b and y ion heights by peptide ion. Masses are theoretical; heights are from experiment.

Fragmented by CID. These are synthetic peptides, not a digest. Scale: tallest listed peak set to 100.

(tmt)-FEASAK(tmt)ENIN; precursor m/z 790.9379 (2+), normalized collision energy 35
360.1878 1 y3
489.2303 3 y4
506.2812 6 b2
538.3009 1 y8++
546.8263 6 b6++
577.3184 5 b3
602.8222 3 y9++
611.3476 10 b7++
664.3503 3 b4
668.3691 87 b8++
724.9111 100 b9++
735.3875 11 b5
846.4882 2 y5
917.5254 2 y6
1004.5574 5 y7
1075.5945 4 y8
1092.6454 2 b6
1221.6880 1 b7
1335.7308 4 b8

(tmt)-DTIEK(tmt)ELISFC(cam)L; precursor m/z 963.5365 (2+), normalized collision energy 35
292.1326 2 y2
345.1971 4 b1
439.2010 1 y3
446.2448 2 b2
559.3289 4 b3
587.8396 56 b6++
644.3817 83 b7++
688.3715 15 b4
700.9237 100 b8++
744.4397 52 b9++
817.9739 13 b10++
897.9893 19 b11++
1045.6294 5 b5
1174.6720 11 b6
1238.7017 11 y8
1287.7560 15 b7
1367.7443 5 y9
1400.8401 18 b8
1480.8282 3 y10
1487.8722 5 b9
1581.8760 6 y11
1634.9406 1 b10

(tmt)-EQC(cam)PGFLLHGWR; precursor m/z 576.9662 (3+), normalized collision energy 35
175.1190 3 y1
278.1429 21 y4++
334.6850 9 y5++
359.2128 3 b1
361.1983 6 y2
391.2270 10 y6++
418.2197 54 y3
464.7612 9 y7++
487.2714 10 b2
541.7983 27 y9++
555.2786 100 y4
621.8137 1 y10++
647.3020 48 b3
656.3395 24 b9++
668.3627 71 y5
684.8502 15 b10++
685.8430 4 y11++
777.8899 5 b11++
781.4468 40 y6
801.3763 57 b5
928.5152 10 y7
948.4446 37 b6
985.5366 5 y8
1061.5287 17 b7
1082.5894 5 y9
1174.6128 14 b8

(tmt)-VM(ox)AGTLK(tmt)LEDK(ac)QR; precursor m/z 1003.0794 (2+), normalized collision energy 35
303.1775 1 y2
329.2386 9 b1
473.2831 100 y3
476.2740 3 b2
547.3112 2 b3
588.3100 23 y4
594.3509 2 y7++
604.3326 1 b4
644.9068 1 b8++
650.8929 3 y8++
701.4168 3 y9++
705.3802 6 b5
709.4281 2 b9++
717.3526 8 y5
729.9275 4 y10++
765.4460 10 y11++
766.9415 5 b10++
818.4644 4 b6
830.4366 15 y6
838.9637 7 y12++
851.9943 1 b11++
916.0236 7 b12++
1175.7223 7 b7
1187.6946 13 y7
1288.8063 3 b8
1300.7786 7 y8
1401.8263 3 y9
1417.8489 12 b9
1458.8478 10 y10
1529.8849 8 y11
1532.8759 39 b10
1676.9203 5 y12
1702.9813 1 b11
1831.0399 5 b12

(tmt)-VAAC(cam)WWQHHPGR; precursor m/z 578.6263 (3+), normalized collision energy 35
175.1190 8 y1
232.1404 2 y2
233.6297 4 y4++
302.1591 12 y5++
329.2386 100 b1
366.1884 2 y6++
400.2757 10 b2
459.2281 10 y7++
466.2521 85 y4
471.3128 17 b3
552.2678 13 y8++
603.3110 73 y5
631.3435 50 b4
632.2831 19 y9++
634.8134 69 b8++
667.8016 6 y10++
703.3429 96 b9++
731.3696 38 y6
751.8693 4 b10++
780.3800 35 b11++
817.4228 62 b5
917.4489 13 y7
1003.5021 17 b6
1103.5282 2 y8
1131.5607 27 b7
1268.6196 8 b8

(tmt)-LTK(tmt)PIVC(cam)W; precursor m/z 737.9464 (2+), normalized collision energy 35
343.2543 10 b1
365.1278 11 y2
444.3019 4 b2
449.8099 2 b4++
464.1962 2 y3
506.3520 57 b5++
516.2991 5 y6++
555.8862 57 b6++
635.9015 100 b7++
674.3331 16 y5
801.5599 23 b3
1011.6967 13 b5
1031.5909 7 y6
1110.7651 21 b6
1132.6387 18 y7

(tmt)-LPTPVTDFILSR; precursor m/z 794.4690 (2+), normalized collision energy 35
343.2543 30 b1
524.2953 2 y9++
541.3547 6 b3
635.3875 32 y5
737.4759 2 b5
750.4145 2 y6
851.4622 3 y7
953.5505 26 b7
1047.5834 12 y9
1100.6189 3 b8
1148.6310 2 y10
1213.7030 3 b9
1245.6837 100 y11
1326.7871 1 b10
1413.8191 2 b11